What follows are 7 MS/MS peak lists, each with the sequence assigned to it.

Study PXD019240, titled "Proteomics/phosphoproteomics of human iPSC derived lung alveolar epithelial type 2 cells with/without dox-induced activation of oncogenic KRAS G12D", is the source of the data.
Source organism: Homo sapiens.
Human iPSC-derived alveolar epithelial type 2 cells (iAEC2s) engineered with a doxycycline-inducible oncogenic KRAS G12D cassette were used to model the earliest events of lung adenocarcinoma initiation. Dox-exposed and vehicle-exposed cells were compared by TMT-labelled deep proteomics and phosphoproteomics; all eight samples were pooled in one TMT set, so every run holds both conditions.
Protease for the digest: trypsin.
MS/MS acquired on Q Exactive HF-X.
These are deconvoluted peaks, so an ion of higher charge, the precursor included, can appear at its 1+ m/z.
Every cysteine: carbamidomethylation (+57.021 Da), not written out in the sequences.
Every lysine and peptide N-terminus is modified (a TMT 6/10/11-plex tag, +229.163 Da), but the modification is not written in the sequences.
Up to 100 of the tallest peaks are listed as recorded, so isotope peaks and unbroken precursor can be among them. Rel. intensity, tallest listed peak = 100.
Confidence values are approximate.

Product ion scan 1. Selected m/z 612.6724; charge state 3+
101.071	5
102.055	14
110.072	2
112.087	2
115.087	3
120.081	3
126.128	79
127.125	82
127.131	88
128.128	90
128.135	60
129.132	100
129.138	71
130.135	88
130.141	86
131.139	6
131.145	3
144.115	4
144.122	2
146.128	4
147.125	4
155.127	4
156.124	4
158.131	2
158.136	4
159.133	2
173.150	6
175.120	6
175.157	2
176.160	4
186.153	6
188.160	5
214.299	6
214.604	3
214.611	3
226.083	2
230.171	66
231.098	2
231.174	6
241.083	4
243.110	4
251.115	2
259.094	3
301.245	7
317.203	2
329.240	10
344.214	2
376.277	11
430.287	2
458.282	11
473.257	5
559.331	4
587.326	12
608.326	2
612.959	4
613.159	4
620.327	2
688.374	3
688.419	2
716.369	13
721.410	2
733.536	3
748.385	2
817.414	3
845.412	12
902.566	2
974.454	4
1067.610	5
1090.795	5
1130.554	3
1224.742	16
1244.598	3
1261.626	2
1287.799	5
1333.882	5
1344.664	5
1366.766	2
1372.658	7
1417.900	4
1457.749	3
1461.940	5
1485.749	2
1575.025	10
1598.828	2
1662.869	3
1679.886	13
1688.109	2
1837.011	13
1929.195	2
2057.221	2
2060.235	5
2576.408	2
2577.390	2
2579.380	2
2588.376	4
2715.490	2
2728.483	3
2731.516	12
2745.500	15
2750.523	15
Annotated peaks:
mz,ion
175.12,y1
902.57,y5
344.21,b1
473.26,b2
620.33,b3
748.39,b4
101.07,imm(Q)
102.06,imm(E)
112.09,imm(R-NH3)
120.08,imm(F)
230.17,cleaved tag
126.13,reporter
127.13,reporter
127.13,reporter
128.13,reporter
128.14,reporter
129.13,reporter
129.14,reporter
130.14,reporter
130.14,reporter
131.14,reporter
131.15,reporter
231.17,cleaved tag 13C
Possible peptides:
* NEFQGELEKQR [high, 90%]
Error: +0.6 ppm

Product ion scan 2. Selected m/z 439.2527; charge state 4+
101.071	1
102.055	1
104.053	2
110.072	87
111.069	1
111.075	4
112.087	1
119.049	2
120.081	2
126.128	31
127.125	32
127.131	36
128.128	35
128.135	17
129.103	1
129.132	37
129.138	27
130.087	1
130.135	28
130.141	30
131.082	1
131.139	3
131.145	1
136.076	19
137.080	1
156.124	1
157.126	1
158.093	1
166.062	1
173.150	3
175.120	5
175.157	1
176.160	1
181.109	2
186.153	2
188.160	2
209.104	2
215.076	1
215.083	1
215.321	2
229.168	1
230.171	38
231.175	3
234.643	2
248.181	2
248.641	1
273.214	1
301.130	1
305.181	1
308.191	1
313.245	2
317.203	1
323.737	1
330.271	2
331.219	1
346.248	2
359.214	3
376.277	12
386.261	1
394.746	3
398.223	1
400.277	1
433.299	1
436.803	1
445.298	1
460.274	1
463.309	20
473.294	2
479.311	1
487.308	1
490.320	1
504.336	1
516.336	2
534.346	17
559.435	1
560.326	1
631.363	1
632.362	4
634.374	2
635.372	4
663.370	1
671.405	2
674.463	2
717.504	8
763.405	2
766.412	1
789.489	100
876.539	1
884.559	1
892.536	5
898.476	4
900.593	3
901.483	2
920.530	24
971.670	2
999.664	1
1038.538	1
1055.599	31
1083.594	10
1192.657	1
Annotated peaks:
mz,ion
376.28,y1
463.31,y2
534.35,y3
671.41,y4
317.20,b1
674.46,b2
789.49,b3
920.53,b4
1083.59,b5
445.30,y2-H2O
516.34,y3-H2O
892.54,a4
1055.60,a5
181.11,internal HA-CO
209.10,internal HA
301.13,internal YH
473.29,internal KD
104.05,imm(M)
110.07,imm(H)
136.08,imm(Y)
230.17,cleaved tag
126.13,reporter
127.13,reporter
127.13,reporter
128.13,reporter
128.14,reporter
129.13,reporter
129.14,reporter
130.14,reporter
130.14,reporter
131.14,reporter
131.15,reporter
111.08,imm(H) 13C
137.08,imm(Y) 13C
231.18,cleaved tag 13C
Possible peptides:
* SKDMYHASK [very high, 99%]
Error: +0.9 ppm

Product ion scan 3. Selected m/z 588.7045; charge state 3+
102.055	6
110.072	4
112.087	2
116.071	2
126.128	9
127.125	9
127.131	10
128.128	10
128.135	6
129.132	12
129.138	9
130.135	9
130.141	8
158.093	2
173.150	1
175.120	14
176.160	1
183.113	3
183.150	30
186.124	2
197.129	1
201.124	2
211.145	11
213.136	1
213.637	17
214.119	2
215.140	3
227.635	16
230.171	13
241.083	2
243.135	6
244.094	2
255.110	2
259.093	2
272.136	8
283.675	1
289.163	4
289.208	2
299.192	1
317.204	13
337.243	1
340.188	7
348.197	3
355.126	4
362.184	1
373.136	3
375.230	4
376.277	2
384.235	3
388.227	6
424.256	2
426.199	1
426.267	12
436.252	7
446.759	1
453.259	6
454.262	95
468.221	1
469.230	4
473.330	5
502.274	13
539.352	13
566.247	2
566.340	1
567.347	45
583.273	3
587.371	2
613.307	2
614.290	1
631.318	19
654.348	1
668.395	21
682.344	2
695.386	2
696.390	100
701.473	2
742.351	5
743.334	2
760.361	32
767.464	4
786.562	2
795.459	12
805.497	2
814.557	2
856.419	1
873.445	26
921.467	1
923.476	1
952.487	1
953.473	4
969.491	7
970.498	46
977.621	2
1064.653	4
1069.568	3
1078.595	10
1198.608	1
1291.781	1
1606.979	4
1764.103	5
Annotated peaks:
mz,ion
376.28,y1
473.33,y2
701.47,b2
814.56,b3
977.62,b4
1064.65,b5
1291.78,b7
786.56,a3
1764.10,precursor
230.17,cleaved tag
126.13,reporter
127.13,reporter
127.13,reporter
128.13,reporter
128.14,reporter
129.13,reporter
129.14,reporter
130.14,reporter
130.14,reporter
Possible peptides:
* NKIYSINPK [high, 90%]
Error: +0.2 ppm

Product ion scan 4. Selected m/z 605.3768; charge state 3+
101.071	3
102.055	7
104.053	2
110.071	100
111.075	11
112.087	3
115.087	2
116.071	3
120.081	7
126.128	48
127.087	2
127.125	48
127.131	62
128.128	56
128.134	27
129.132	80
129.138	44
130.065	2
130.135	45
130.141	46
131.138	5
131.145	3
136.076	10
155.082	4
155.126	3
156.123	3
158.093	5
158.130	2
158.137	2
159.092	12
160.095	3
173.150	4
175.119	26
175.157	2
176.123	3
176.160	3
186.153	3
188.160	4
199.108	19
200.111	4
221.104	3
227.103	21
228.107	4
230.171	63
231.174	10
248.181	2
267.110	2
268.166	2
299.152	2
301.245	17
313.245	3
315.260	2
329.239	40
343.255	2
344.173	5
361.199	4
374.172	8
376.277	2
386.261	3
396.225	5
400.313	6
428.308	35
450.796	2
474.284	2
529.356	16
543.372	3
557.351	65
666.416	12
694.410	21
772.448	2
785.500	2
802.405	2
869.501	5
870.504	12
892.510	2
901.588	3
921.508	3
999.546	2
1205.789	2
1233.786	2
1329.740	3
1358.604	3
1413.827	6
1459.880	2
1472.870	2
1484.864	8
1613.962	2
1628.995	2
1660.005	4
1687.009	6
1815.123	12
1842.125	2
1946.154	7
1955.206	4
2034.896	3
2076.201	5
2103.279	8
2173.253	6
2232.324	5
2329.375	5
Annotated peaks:
mz,ion
175.12,y1
450.80,y6 2+
343.26,b1
543.37,b3
785.50,b5
158.09,y1-NH3
315.26,a1
102.06,imm(E)
112.09,imm(R-NH3)
230.17,cleaved tag
126.13,reporter
127.13,reporter
127.13,reporter
128.13,reporter
128.13,reporter
129.13,reporter
129.14,reporter
130.14,reporter
130.14,reporter
131.14,reporter
131.15,reporter
176.12,y1 13C
231.17,cleaved tag 13C
Possible peptides:
* ISILEEPSKALR [high, 90%]
Error: +0.4 ppm

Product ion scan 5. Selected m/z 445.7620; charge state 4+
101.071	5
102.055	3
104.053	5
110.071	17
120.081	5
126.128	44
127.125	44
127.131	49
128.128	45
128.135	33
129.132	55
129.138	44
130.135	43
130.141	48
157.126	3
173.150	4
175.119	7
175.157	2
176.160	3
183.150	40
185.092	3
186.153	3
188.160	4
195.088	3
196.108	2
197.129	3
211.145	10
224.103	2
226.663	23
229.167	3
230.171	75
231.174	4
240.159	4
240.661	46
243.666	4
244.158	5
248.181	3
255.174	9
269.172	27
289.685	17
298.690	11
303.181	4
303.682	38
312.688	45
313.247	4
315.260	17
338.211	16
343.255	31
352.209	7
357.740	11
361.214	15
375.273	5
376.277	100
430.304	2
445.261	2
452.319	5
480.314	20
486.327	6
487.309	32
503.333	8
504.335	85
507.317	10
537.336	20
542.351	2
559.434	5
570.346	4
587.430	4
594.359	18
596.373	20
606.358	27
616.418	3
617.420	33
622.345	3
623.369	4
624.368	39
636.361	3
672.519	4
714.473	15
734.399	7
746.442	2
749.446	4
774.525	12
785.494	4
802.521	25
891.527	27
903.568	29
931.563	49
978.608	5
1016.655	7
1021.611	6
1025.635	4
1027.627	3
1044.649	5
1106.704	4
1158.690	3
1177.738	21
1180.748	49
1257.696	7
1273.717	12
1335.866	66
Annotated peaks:
mz,ion
376.28,y1
507.32,y2
622.35,y3
802.52,b3
931.56,b4
1044.65,b5
1158.69,b6
1273.72,b7
785.49,b3-NH3
1027.63,b5-NH3
774.53,a3
903.57,a4
1016.66,a5
101.07,imm(Q)
102.06,imm(E)
104.05,imm(M)
230.17,cleaved tag
126.13,reporter
127.13,reporter
127.13,reporter
128.13,reporter
128.14,reporter
129.13,reporter
129.14,reporter
130.14,reporter
130.14,reporter
231.17,cleaved tag 13C
Possible peptides:
* SQKEINDMK [very high, 99%]
Error: +1.1 ppm

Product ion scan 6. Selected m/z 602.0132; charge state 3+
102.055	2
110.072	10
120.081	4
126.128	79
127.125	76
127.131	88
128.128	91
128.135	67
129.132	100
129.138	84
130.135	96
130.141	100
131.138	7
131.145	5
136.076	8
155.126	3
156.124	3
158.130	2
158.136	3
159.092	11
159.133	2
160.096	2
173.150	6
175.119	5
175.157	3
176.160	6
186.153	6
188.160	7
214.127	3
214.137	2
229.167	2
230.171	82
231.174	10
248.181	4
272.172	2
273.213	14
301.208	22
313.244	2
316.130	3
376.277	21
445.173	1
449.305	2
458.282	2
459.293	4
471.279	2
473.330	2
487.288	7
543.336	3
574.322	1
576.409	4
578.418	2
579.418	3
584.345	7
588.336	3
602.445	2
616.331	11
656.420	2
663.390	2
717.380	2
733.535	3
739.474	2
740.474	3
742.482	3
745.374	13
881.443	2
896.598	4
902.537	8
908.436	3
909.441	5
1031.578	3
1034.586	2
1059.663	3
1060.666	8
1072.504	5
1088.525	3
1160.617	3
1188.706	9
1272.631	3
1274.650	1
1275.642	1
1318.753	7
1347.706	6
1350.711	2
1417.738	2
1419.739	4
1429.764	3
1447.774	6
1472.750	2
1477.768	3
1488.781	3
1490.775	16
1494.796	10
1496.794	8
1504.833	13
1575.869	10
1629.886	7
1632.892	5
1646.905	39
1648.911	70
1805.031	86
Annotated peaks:
mz,ion
376.28,y1
733.54,y2
896.60,y3
1059.66,y4
1188.71,y5
301.21,b1
487.29,b2
616.33,b3
745.37,b4
908.44,b5
273.21,a1
459.29,a2
588.34,a3
717.38,a4
102.06,imm(E)
136.08,imm(Y)
159.09,imm(W)
230.17,cleaved tag
126.13,reporter
127.13,reporter
127.13,reporter
128.13,reporter
128.14,reporter
129.13,reporter
129.14,reporter
130.14,reporter
130.14,reporter
131.14,reporter
131.15,reporter
160.10,imm(W) 13C
231.17,cleaved tag 13C
Possible peptides:
* AWEEYYKK [very high, 99%]
Error: +0.1 ppm

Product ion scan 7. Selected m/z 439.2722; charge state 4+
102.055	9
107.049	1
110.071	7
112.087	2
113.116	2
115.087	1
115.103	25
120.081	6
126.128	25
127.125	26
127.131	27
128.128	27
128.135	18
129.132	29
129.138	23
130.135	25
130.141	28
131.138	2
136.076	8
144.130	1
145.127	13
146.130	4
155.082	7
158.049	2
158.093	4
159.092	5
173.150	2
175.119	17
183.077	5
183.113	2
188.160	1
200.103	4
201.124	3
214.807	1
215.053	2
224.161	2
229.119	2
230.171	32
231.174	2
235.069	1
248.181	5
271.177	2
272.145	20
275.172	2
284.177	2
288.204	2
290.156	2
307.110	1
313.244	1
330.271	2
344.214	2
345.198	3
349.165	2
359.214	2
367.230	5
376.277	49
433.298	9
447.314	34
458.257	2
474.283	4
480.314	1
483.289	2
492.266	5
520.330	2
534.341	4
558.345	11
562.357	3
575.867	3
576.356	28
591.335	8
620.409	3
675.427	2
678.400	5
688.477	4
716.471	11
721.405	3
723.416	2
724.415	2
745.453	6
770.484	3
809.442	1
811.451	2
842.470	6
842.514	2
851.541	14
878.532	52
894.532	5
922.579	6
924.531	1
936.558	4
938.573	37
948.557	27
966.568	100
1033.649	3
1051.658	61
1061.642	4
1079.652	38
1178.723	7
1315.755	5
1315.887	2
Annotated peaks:
mz,ion
376.28,y1
447.31,y2
224.16,y2 2+
576.36,y3
675.43,y4
359.21,b1
716.47,b2
966.57,b4
1079.65,b5
1178.72,b6
558.35,y3-H2O
948.56,b4-H2O
1061.64,b5-H2O
688.48,a2
851.54,a3
938.57,a4
1051.66,a5
183.11,internal SL-H2O
201.12,internal SL
229.12,internal VE
102.06,imm(E)
136.08,imm(Y)
230.17,cleaved tag
126.13,reporter
127.13,reporter
127.13,reporter
128.13,reporter
128.14,reporter
129.13,reporter
129.14,reporter
130.14,reporter
130.14,reporter
131.14,reporter
231.17,cleaved tag 13C
Possible peptides:
* EKYSLVEAK [very high, 99%]
Error: +0.2 ppm